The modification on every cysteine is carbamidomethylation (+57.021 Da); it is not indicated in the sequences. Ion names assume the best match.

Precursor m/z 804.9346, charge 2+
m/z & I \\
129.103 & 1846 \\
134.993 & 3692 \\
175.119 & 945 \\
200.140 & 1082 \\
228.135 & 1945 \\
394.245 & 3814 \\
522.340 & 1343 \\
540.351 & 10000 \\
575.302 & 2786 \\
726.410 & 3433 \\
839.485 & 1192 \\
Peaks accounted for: {"y5": 540.351, "PPAK internal": 394.245, "y7": 726.410, "b2": 228.135, "y1-H2O": 129.103, "y8": 839.485, "a2": 200.140}
Suggested sequence: LNEDGLQLGEPPAKK 0.90
Precursor error: +1.7 ppm
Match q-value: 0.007
Protein match: Kinesin-like protein KIF20B (Kif20b, Q80WE4)
Location: 786-800
Taxon: Mus musculus
Measured neutral mass: 1607.855 Da
Residues whose order the peaks leave open: L1-N2, E3-Q7, G9-E10, P11-K15

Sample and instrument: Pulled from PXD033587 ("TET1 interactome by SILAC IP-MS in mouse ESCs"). Sample organism: Mus musculus. Enzymatic digestion was performed using trypsin. The instrument in this experiment was LTQ Orbitrap Velos; ions were fragmented by HCD.